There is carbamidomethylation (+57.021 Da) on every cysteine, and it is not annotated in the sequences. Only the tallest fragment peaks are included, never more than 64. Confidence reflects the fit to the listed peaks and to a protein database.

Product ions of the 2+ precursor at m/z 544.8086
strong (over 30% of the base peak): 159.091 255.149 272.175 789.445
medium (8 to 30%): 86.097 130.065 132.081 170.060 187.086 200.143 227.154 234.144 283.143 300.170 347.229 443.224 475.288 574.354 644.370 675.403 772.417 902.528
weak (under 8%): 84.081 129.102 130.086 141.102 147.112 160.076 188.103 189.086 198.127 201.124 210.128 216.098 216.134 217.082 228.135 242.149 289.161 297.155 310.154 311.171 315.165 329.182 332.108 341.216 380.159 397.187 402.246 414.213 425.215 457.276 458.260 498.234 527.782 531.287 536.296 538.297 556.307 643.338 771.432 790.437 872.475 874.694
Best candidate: WINTVQLSK (0.99)
Molecular formula: C50H81N13O14
Error: +0.0 ppm
Bond coverage: 8 of 8
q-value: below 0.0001
Protein match: Gylcosyl hydrolase 115 C-terminal domain-containing protein (SMACR_06373, A0A8S8ZMS3)
Residues: 467-475
Order not shown by the fragments: none
Interpreted peaks: y1 147.112; y2 234.144; y3 347.229; y4 475.288; y5 574.354; y6 675.403; y7 789.445; y8 902.528; b2 300.170; b3 414.213; y1-H2O 129.102; y1-NH3 130.086; y2-H2O 216.134; y4-H2O 457.276; y4-NH3 458.260; y7-H2O 771.432; y7-NH3 772.417; b3-NH3 397.187; b4-NH3 498.234; a2 272.175; p-NH3++ 536.296; internal-NT-CO 188.103; internal-TV 201.124; internal-NT 216.098; internal-IN 228.135; internal-QL 242.149; internal-NTV-H2O 297.155; internal-INT-H2O 311.171; internal-NTV 315.165; internal-INT 329.182; internal-VQL 341.216; internal-NTVQ 443.224; imm(K-NH3) 84.081; imm(L/I) 86.097; imm(W) 159.091

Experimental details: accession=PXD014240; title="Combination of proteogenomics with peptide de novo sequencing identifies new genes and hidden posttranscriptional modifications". Organism: Sordaria macrospora. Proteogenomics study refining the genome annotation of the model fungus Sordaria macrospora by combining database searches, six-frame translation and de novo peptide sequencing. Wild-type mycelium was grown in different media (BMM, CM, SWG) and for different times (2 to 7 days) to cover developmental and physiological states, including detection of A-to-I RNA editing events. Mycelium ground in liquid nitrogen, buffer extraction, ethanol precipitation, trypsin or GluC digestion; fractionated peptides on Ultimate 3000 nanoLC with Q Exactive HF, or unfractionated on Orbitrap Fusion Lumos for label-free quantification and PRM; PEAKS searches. Recorded for this sample: strain: R19027 (wild type); genotype: wild type; genome: PRJNA391581; material: mycelium; time: 7 days; medium: BMM liquid medium; method: trypsin digestion, pH 8. Digestion was done with trypsin.